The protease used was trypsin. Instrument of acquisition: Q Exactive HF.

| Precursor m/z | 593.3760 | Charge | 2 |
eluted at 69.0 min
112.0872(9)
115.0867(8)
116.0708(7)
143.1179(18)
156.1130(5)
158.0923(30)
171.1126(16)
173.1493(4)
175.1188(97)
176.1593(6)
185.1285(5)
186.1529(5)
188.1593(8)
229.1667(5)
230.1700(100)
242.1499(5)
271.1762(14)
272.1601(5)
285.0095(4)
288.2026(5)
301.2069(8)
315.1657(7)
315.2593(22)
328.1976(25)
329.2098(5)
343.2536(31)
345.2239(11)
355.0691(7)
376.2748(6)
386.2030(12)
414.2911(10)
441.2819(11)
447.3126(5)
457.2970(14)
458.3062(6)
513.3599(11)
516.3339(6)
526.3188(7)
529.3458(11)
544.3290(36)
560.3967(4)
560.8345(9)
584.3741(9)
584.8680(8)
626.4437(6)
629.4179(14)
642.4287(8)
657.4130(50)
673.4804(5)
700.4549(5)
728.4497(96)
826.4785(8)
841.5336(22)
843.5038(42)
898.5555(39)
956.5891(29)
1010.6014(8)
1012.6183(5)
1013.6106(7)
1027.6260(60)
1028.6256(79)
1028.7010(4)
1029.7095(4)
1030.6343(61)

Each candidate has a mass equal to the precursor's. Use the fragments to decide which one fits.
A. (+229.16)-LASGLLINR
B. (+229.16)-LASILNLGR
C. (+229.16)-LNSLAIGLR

(+229.16)-LNSLAIGLR, listed as C. Matched b and y ions per candidate: 4 for A, 6 for B and 14 for C.

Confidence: 99%
Fragment matches: y1 +R 175.12; y2 +L 288.20; y3 +G 345.22; y4 +I 458.31; y5 +A 529.35; y6 +L 642.43; y8 +NS 843.50; b1 +(+229.16)-L 343.25; b2 +N 457.30; b3 +S 544.33; b4 +L 657.41; b5 +A 728.45; b6 +I 841.53; b7 +G 898.56; y1-NH3 158.09; y2-NH3 271.18; y3-NH3 328.20; y4-NH3 441.28; y8-NH3 826.48; b3-H2O 526.32; a1 315.26; a3 516.33; a4 629.42; a5 700.45; precursor-H2O++ 584.37; precursor-NH3++ 584.87; internal IG-CO 143.12; internal IG 171.11; internal LA 185.13; internal AIG 242.15; internal SLA 272.16; internal NSL 315.17; internal NSLA 386.20; Imm-R-NH3 112.09; whole tag 230.17